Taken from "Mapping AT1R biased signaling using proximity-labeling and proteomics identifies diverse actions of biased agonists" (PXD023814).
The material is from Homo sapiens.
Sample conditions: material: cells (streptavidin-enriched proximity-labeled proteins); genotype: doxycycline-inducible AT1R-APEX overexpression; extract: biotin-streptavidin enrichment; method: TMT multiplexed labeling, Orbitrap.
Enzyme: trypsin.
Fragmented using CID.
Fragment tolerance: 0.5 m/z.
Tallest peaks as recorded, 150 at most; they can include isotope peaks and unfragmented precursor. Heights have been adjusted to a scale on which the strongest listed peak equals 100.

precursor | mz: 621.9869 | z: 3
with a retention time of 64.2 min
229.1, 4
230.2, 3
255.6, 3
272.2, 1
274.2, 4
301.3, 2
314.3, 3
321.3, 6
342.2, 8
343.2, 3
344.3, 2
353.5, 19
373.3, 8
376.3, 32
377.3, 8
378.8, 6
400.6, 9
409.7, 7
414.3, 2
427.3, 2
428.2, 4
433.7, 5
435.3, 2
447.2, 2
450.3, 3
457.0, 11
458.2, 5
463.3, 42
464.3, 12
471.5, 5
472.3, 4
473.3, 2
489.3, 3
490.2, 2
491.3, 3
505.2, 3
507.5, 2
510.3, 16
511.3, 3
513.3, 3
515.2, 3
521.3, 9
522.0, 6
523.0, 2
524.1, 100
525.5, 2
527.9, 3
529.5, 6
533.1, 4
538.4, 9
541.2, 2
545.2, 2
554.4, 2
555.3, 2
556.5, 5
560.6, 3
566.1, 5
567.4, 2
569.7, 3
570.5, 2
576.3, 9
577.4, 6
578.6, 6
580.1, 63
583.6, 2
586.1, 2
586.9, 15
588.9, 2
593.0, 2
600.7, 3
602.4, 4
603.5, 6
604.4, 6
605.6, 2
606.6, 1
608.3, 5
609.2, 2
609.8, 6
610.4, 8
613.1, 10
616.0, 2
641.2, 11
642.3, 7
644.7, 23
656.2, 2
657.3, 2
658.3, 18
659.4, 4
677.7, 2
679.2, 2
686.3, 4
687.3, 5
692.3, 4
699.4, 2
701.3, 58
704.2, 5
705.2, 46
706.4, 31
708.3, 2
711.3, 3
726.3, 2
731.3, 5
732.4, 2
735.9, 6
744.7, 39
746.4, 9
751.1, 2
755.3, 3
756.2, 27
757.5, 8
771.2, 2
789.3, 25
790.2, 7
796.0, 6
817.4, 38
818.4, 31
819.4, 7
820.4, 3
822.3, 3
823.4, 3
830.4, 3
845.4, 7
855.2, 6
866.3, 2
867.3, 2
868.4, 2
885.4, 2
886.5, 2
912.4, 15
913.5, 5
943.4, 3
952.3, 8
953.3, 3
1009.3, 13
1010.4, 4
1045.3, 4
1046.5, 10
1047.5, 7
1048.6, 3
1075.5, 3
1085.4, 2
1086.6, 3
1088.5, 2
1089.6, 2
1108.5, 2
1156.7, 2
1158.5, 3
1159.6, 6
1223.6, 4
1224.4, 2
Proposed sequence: (tmt)-WLEMYGVDMHVVR (prob. 0.99)
Modified residues: a TMT 6/10/11-plex tag on the N-terminus | Bond coverage: 9 of 12 | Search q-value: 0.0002 | Protein: Band 4.1-like protein 4B (EPB41L4B, Q9H329) | Protein positions: 268-280 | Observed mass: 1862.939 Da | Stretches of unproven order: W1-E3, V12-R13
Annotated peaks:
* 274.2 = y2
* 457.0 = y8^2+
* 510.3 = y4
* 511.3 = y4 M+1
* 538.4 = y9^2+
* 641.2 = y5
* 658.3 = b3
* 659.4 = b3 M+1
* 746.4 = b10^2+
* 756.2 = y6
* 789.3 = b4
* 790.2 = b4 M+1
* 912.4 = y8
* 913.5 = y8 M+1
* 952.3 = b5
* 953.3 = b5 M+1
* 1009.3 = b6
* 1010.4 = b6 M+1
* 1075.5 = y9
* 1223.6 = b8
* 1224.4 = b8 M+1